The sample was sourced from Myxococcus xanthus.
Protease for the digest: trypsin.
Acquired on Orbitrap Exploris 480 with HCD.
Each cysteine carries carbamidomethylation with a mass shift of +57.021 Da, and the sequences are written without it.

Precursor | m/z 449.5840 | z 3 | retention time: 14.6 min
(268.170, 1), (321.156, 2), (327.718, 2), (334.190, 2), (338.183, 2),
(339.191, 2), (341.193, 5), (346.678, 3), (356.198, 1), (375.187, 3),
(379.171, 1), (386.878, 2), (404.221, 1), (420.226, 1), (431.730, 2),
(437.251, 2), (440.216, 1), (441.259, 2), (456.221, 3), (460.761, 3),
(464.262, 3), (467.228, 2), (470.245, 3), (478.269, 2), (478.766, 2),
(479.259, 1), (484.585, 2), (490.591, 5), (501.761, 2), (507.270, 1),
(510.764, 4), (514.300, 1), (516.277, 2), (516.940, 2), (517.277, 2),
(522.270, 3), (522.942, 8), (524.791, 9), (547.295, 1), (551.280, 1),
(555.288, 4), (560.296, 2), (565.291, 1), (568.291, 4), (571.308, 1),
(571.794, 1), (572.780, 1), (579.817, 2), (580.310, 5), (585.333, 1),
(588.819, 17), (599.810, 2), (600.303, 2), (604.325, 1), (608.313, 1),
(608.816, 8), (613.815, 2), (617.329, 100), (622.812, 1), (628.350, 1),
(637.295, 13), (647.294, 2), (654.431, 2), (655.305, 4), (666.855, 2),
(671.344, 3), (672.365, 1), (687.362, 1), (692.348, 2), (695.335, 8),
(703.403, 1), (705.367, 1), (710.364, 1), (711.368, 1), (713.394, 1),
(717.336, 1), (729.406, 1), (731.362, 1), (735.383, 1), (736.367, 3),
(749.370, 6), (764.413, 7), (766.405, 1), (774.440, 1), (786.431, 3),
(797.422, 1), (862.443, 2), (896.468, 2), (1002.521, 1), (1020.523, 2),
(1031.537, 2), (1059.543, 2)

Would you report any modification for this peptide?
No.

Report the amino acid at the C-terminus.
The residue is arginine (R).

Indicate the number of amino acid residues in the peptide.
Number of residues: 11.

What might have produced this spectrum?
- IGQQRPVMVYR (high)

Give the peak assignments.
321.16: y2-NH3 | 338.18: y2 | 420.23: y3-NH3 | 437.25: y3 | 460.76: y7²⁺ | 470.25: internal-GQQR | 516.28: y8-NH3²⁺ | 524.79: y8²⁺ | 568.29: y4 | 580.31: y9-NH3²⁺ | 588.82: y9²⁺ | 608.82: y10-NH3²⁺ | 617.33: y10²⁺ | 764.41: y6 | 1031.54: y8-NH3
Probably co-isolated: TKPHVNVGTIGHVDHGK [z=4] - 341.19: y3 | 456.22: y4 | 464.26: b4 | 555.29: y5 | 692.35: y6 | 749.37: y7 | 1020.52: y10